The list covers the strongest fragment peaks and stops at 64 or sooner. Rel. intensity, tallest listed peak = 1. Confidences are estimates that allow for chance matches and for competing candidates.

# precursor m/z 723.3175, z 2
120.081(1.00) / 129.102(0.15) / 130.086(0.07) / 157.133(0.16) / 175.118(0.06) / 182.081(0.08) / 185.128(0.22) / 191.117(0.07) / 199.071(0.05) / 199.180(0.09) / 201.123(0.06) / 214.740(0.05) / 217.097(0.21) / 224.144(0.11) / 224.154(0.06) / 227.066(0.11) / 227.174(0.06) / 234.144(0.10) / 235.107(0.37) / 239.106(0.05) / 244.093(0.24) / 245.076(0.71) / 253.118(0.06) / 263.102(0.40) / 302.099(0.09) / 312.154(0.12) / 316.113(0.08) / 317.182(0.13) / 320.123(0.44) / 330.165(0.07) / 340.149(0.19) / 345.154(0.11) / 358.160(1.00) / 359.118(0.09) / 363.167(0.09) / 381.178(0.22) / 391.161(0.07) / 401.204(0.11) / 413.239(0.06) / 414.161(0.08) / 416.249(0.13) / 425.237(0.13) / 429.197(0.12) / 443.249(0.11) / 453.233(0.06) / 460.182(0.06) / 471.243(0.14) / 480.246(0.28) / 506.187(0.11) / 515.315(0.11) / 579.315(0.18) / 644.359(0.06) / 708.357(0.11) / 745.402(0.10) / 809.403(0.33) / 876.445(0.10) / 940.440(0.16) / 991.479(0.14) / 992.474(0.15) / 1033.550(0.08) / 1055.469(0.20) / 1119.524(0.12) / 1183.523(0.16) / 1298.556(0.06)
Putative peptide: FDGADMTEVVM[Oxidation]SK (high)
Modified residues: oxidation on M11; Theoretical neutral mass: 1444.6214 Da; Precursor mass error: -0.7 ppm; Intensity explained: 57%; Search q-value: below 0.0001; Neutral mass: 1444.620 Da; Stretches of unproven order: S12-K13
Assignments:
- 120.08: imm F
- 129.10: y1-H2O
- 130.09: y1-NH3
- 234.14: y2
- 235.11: a2
- 244.09: int DGA
- 263.10: b2
- 312.15: int TEV-H2O
- 317.18: y3-CH4SO
- 320.12: b3
- 330.17: int TEV
- 359.12: int DGAD
- 363.17: y3-H2O
- 381.18: y3
- 391.16: b4
- 416.25: y4-CH4SO
- 480.25: y4
- 506.19: b5
- 515.32: y5-CH4SO
- 579.32: y5
- 644.36: y6-CH4SO
- 708.36: y6
- 745.40: y7-CH4SO
- 809.40: y7
- 876.45: y8-CH4SO
- 940.44: y8
- 991.48: y9-CH4SO
- 992.47: y9-CH4SO+i
- 1055.47: y9
- 1119.52: y11-CH4SO
- 1183.52: y11
- 1298.56: y12

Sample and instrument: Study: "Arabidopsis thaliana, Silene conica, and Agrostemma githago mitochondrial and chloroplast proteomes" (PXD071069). Sample details: organism: Arabidopsis thaliana; strain: Col-0; material: purified chloroplasts from rosette leaves; time: about 9 weeks after sowing; medium: potting mix, short day (10 h light); extract: PreOmics iST lysis, S-trap tryptic digest. The proteins were cleaved with trypsin. The fragmentation method was HCD, and the measurements were made on Q Exactive HF.